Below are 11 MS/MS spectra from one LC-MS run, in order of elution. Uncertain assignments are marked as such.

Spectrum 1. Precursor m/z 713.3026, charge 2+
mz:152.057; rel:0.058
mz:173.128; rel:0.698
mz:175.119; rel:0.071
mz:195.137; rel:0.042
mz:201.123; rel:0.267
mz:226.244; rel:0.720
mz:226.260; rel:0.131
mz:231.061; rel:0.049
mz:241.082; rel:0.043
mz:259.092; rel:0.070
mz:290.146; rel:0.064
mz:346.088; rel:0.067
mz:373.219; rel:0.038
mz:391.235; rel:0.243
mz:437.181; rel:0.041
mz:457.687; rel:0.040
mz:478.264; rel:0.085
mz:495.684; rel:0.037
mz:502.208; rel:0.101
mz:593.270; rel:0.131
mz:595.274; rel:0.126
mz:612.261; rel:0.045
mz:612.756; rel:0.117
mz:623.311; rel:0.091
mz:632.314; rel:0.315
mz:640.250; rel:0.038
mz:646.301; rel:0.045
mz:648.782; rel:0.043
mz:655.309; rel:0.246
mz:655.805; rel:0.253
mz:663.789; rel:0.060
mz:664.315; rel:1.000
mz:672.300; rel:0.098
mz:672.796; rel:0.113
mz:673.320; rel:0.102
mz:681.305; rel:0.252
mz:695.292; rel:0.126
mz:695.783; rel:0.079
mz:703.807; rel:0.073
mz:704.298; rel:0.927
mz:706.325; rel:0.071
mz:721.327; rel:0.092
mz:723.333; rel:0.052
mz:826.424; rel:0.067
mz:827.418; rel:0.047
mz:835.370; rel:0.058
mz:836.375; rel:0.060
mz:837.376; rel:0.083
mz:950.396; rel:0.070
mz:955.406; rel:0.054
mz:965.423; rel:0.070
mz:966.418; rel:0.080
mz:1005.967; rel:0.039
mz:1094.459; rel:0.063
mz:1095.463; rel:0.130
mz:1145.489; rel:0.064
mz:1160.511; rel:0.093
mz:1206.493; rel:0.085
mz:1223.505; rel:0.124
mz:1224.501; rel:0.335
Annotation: no ion series assigned
Proposed sequence: none found
Neutral mass: 1424.591 Da

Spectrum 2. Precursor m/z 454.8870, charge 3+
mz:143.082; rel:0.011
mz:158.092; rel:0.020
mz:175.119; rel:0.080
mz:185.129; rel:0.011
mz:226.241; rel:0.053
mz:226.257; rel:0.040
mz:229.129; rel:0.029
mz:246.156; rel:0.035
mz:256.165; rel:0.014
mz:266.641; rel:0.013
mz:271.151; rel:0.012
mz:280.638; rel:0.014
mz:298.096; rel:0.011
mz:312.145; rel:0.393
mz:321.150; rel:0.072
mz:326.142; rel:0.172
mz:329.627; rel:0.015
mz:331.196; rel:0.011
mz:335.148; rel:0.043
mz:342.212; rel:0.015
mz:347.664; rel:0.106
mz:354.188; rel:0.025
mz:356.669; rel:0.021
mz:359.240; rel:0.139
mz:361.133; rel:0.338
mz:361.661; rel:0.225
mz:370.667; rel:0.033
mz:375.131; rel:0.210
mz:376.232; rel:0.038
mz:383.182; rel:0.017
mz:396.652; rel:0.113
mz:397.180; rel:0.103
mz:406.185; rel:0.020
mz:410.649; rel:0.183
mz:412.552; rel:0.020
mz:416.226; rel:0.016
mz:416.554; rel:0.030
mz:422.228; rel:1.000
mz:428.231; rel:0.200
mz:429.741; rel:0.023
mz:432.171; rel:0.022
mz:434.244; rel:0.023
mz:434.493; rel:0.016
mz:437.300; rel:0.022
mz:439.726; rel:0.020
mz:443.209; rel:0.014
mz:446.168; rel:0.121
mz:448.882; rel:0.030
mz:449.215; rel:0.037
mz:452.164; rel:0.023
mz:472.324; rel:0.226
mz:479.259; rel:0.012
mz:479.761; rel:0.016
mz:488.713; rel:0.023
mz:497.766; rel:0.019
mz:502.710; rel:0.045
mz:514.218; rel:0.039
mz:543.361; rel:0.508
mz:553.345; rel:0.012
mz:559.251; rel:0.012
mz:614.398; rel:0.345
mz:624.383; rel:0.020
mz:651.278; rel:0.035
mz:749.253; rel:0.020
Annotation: no ion series assigned
Proposed sequence: none found
Neutral mass: 1361.639 Da

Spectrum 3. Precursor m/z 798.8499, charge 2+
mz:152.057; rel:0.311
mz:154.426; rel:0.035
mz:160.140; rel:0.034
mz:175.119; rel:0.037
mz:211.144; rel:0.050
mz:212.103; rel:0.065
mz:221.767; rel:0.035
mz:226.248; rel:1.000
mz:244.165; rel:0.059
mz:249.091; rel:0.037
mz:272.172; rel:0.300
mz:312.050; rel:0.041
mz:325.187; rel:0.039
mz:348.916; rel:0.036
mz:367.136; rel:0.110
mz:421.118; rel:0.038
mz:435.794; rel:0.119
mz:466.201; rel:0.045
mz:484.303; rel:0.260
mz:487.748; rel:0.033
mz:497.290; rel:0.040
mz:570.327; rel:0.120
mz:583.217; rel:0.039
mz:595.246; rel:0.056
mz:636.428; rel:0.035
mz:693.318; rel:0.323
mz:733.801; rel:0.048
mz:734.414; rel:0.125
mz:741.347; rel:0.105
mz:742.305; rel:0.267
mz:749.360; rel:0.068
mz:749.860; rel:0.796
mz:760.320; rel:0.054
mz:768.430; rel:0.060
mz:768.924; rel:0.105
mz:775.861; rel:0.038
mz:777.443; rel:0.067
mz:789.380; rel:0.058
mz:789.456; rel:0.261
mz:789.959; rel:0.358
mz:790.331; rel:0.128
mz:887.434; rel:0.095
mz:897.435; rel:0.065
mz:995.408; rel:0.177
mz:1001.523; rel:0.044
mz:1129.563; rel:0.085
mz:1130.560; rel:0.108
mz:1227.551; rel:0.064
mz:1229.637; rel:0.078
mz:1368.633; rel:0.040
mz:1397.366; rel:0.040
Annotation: no ion series assigned
Proposed sequence: no confident match
Neutral mass: 1595.685 Da

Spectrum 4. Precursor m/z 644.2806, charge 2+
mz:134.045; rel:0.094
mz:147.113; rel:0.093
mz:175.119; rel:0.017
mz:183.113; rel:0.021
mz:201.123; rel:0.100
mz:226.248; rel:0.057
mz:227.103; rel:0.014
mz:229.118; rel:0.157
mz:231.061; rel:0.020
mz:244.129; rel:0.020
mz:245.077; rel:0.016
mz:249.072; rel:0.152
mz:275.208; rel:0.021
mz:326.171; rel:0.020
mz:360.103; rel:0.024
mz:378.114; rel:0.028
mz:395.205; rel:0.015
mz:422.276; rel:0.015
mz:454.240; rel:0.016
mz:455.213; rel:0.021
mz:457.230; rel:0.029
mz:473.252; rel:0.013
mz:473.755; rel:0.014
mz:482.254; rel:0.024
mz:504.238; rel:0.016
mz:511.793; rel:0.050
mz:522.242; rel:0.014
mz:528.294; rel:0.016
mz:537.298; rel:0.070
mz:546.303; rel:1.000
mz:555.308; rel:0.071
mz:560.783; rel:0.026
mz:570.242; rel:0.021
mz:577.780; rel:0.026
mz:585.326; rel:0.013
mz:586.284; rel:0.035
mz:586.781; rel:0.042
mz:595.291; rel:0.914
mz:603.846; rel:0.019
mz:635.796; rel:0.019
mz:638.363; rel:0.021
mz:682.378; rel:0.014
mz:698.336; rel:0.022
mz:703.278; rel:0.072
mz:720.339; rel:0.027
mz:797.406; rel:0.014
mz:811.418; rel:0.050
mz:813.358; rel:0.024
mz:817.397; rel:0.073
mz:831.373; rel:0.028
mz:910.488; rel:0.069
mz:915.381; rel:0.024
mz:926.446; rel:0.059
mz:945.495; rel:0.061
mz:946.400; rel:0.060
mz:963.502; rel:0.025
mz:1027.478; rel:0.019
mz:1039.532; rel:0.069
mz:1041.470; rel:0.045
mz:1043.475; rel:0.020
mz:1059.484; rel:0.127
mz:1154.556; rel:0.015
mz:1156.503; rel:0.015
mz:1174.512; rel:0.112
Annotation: no ion series assigned
Proposed sequence: unknown
Neutral mass: 1286.547 Da

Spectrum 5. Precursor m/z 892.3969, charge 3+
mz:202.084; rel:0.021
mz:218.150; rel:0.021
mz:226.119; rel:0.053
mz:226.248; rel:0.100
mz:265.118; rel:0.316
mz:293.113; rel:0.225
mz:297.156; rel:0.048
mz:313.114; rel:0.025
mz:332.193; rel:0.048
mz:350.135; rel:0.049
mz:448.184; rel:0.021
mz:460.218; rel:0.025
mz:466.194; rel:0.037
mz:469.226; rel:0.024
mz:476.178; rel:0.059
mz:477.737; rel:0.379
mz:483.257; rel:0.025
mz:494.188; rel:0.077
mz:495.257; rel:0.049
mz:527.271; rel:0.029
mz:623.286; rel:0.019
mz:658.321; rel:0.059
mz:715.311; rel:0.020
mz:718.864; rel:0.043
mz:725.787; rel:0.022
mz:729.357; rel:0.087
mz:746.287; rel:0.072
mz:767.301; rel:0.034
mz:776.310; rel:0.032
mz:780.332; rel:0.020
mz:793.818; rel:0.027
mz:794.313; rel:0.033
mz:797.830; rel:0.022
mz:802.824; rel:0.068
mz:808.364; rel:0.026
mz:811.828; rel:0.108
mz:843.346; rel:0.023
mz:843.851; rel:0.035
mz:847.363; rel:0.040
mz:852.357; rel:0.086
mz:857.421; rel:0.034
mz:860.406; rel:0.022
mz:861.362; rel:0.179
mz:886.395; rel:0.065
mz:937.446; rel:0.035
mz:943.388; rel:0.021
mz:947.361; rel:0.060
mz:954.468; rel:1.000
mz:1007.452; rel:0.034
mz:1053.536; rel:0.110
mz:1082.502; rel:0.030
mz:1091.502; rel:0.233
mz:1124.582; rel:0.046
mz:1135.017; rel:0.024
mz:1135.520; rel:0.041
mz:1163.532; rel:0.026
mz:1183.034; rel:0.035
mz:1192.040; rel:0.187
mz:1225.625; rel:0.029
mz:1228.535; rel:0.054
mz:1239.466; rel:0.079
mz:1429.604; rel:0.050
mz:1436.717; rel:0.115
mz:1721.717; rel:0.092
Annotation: no ion series assigned
Proposed sequence: unknown
Neutral mass: 2674.169 Da

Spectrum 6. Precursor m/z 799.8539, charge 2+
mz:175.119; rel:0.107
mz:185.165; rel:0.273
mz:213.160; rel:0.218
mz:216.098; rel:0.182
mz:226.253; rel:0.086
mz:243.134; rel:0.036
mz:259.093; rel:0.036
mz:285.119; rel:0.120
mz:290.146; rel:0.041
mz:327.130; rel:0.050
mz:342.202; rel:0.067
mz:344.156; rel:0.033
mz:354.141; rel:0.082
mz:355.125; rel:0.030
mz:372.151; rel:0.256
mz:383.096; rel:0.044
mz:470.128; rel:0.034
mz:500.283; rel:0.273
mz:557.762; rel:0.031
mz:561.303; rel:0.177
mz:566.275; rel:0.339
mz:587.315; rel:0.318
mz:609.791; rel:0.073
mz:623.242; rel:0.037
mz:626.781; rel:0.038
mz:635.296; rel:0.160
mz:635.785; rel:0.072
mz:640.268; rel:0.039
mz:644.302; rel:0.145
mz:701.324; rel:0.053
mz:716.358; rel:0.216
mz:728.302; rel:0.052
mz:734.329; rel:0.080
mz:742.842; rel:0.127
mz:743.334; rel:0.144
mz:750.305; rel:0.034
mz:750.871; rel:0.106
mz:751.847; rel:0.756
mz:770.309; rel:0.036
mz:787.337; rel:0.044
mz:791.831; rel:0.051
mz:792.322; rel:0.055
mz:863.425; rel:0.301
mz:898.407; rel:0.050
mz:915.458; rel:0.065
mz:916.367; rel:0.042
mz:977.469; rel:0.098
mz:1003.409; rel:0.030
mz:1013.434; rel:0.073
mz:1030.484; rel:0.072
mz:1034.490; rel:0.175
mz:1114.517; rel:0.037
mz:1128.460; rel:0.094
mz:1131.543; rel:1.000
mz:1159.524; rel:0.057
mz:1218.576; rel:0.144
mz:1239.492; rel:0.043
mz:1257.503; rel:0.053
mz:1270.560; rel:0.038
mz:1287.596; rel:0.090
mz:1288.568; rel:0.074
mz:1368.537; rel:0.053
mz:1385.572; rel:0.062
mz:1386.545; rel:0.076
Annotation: y1 +R (175.119), y8 (1013.434), y9 +D (1128.460), y10 +E (1257.503), b2 +EI (243.134), b3 +V (342.202), y8-H3PO4 (915.458), y9-H3PO4 (1030.484), y10-H3PO4 (1159.524), y10-H2O (1239.492), p-H3PO4(2+) (750.871)
Proposed sequence: EIVEDSVTTS[+79.9663]PWR
Est. probability: 25%
Other candidates: EIVEDS[+79.9663]VTTSPWR - 20%; EIVEDSVT[+79.9663]TSPWR - 5%; EIVEDSVTT[+79.9663]SPWR - 5%
Neutral mass: 1597.693 Da

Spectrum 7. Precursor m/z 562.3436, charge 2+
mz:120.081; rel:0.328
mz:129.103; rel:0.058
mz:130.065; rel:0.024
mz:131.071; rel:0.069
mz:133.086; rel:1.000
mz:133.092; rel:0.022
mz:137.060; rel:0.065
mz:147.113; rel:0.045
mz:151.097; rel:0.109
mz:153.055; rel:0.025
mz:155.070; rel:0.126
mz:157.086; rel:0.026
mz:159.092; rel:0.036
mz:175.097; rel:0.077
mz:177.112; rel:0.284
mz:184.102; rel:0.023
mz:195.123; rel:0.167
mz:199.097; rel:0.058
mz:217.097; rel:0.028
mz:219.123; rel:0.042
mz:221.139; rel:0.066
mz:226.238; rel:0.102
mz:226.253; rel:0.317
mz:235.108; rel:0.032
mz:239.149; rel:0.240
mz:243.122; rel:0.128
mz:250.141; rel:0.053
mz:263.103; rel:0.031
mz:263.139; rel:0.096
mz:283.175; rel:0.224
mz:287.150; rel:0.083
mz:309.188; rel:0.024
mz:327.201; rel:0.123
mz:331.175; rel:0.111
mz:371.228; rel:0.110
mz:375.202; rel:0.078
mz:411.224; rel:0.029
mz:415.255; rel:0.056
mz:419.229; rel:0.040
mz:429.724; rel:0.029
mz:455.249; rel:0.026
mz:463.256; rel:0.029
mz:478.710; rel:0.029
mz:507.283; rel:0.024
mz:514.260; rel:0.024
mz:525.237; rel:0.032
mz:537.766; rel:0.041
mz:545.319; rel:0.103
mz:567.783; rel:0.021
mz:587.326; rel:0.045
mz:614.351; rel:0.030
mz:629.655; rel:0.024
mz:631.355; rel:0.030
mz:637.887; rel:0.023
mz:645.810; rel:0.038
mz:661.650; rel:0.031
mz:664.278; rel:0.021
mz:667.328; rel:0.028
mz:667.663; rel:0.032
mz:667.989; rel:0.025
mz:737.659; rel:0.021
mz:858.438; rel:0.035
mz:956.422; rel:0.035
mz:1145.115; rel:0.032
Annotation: no ion series assigned
Proposed sequence: unidentified
Neutral mass: 1122.673 Da

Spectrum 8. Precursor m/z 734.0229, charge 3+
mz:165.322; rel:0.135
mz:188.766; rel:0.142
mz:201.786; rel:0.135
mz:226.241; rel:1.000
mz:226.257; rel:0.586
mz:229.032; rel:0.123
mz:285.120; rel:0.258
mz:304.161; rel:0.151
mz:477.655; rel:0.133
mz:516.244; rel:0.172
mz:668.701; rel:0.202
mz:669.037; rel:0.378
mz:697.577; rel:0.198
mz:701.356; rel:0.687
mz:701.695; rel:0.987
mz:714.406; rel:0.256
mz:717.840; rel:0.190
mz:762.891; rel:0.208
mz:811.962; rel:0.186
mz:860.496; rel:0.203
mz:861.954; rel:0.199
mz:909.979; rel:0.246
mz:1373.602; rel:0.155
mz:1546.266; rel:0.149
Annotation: no ion series assigned
Proposed sequence: unknown
Neutral mass: 2199.047 Da

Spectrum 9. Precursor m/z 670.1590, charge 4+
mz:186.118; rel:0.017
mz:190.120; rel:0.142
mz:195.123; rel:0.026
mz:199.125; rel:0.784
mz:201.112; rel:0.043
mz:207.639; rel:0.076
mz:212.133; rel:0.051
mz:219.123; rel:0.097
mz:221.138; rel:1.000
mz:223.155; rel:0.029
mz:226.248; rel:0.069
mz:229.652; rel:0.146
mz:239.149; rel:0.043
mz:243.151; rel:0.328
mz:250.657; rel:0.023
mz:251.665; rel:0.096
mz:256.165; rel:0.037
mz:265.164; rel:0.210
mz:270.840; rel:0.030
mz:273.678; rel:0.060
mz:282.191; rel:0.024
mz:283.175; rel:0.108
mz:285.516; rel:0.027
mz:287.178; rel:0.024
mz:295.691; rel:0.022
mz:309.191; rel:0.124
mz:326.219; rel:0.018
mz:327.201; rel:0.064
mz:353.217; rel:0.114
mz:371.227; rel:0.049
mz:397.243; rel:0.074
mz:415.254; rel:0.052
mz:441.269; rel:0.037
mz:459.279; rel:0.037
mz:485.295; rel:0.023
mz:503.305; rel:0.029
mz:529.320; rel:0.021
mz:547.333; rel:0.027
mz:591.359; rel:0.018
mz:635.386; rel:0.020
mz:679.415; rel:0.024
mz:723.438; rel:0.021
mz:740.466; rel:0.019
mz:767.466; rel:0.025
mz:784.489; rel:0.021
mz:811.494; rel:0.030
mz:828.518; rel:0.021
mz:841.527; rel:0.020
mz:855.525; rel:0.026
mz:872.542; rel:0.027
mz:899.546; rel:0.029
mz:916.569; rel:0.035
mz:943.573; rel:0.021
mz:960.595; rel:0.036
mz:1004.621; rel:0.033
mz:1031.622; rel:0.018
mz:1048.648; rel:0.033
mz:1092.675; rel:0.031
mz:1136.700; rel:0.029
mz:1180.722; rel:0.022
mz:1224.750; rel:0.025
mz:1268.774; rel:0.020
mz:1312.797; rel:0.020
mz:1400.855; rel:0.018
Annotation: no ion series assigned
Proposed sequence: no peptide assigned
Neutral mass: 2676.607 Da

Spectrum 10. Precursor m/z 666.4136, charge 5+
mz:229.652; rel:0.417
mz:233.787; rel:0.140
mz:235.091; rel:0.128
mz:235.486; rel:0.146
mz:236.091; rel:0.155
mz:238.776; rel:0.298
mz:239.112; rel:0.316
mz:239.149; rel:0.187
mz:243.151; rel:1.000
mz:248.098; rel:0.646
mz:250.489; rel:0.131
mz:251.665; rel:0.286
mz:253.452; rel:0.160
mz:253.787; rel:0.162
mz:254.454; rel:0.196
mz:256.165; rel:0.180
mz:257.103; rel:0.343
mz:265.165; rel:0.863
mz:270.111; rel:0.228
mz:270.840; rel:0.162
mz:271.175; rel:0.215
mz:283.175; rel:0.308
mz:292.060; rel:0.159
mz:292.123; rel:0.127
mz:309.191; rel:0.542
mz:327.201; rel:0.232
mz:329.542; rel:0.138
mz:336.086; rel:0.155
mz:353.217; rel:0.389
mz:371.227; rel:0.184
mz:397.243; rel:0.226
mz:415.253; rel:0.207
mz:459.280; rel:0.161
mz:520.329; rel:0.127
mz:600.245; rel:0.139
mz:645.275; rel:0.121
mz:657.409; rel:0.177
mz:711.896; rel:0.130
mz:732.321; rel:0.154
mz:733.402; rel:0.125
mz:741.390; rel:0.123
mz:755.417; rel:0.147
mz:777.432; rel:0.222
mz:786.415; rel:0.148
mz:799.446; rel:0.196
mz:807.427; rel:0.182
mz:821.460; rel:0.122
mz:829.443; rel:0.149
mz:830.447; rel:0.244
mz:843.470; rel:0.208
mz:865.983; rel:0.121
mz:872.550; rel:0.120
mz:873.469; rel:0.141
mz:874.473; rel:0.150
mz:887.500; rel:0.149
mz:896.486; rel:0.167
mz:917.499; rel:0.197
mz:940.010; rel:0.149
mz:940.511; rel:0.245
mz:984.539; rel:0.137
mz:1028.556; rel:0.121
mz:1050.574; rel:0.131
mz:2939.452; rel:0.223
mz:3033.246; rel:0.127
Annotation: no ion series assigned
Proposed sequence: no peptide assigned
Neutral mass: 3327.032 Da

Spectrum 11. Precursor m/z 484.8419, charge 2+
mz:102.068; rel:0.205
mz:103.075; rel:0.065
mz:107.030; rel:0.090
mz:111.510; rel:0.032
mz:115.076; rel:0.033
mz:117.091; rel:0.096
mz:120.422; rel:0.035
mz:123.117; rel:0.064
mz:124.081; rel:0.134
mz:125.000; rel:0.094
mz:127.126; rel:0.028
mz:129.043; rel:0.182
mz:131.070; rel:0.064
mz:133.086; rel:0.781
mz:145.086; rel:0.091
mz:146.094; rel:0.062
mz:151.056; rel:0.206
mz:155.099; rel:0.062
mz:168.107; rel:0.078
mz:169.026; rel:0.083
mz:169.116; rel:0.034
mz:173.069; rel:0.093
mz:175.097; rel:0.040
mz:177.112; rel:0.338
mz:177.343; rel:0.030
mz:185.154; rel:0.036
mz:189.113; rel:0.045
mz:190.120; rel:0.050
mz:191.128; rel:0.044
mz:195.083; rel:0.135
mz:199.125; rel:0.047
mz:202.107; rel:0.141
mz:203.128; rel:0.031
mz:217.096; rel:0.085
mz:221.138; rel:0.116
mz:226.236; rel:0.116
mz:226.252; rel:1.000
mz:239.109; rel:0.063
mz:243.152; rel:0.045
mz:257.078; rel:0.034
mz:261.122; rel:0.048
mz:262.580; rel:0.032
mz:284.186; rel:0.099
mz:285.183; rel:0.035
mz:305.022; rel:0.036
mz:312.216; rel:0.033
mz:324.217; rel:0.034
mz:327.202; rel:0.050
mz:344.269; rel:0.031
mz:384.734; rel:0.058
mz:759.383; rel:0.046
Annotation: no ion series assigned
Proposed sequence: none found
Neutral mass: 967.669 Da

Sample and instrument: Sample organism: Arabidopsis thaliana. Phosphopeptides enriched by HAMMOC (hydroxy acid-modified metal oxide chromatography); label-free quantification by data-dependent acquisition on a Q Exactive. Proteolysis: trypsin. MS instrument: Q Exactive | fragmentation: HCD.